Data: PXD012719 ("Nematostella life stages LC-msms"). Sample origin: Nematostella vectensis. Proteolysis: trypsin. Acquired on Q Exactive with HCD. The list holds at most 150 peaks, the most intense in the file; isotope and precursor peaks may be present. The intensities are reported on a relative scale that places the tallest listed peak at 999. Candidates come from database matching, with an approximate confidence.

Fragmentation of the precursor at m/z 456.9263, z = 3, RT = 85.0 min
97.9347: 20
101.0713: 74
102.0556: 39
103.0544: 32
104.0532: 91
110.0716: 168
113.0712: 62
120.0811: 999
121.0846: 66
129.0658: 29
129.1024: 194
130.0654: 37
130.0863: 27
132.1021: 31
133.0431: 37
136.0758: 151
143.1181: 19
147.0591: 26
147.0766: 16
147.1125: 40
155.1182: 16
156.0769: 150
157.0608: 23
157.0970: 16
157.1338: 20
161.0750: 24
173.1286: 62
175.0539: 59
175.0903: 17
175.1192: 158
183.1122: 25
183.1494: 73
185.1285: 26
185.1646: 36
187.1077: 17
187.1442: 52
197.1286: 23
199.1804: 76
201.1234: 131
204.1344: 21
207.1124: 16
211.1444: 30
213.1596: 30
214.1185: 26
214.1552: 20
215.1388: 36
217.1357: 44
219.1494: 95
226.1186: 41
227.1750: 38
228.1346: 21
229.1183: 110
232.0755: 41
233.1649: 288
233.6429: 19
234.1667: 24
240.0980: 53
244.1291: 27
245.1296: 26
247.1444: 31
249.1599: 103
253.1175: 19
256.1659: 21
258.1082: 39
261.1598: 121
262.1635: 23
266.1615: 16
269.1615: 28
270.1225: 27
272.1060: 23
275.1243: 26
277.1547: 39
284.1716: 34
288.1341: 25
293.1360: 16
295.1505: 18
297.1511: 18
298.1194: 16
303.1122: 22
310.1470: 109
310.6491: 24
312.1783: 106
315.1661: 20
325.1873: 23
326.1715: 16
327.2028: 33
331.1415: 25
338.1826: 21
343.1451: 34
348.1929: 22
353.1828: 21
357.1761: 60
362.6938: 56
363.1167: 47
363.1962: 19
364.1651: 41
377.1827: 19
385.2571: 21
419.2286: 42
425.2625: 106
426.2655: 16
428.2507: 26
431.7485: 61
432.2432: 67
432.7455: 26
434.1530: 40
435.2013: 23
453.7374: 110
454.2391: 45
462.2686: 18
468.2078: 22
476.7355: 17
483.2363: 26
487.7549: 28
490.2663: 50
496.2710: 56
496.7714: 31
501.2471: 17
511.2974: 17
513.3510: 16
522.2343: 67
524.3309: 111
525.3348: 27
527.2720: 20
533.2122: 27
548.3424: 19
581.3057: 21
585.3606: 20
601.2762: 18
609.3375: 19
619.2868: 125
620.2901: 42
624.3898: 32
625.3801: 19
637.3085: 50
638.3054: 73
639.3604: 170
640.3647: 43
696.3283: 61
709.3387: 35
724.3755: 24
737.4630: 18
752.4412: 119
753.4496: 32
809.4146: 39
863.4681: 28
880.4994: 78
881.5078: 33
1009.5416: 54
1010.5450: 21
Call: LFVEQIDVIHR (confidence 99%)
Monoisotopic mass: 1367.7561 Da | Mass error: +0.7 ppm | Cleavages seen: 10 of 10 | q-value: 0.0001 | From protein: Dipeptidase (NEMVEDRAFT_v1g171453, A7SK00)
Peak identities: 101.0713 Imm-Q, 102.0556 Imm-E, 110.0716 Imm-H, 120.0811 Imm-F, 121.0846 Imm-F M+1, 175.1192 y1, 233.1649 a2, 234.1667 a2 M+1, 261.1598 b2, 262.1635 b2 M+1, 295.1505 y2-NH3, 312.1783 y2, 357.1761 internal VEQ, 419.2286 y10+++, 425.2625 y3, 426.2655 y3 M+1, 431.7485 y7-H2O++, 432.2432 y7-NH3++, 432.7455 y7-NH3++ M+1, 496.2710 y8-H2O++, 496.7714 y8-H2O++ M+1, 524.3309 y4, 525.3348 y4 M+1, 639.3604 y5, 640.3647 y5 M+1, 752.4412 y6, 753.4496 y6 M+1, 863.4681 y7-NH3, 880.4994 y7, 881.5078 y7 M+1, 1009.5416 y8, 1010.5450 y8 M+1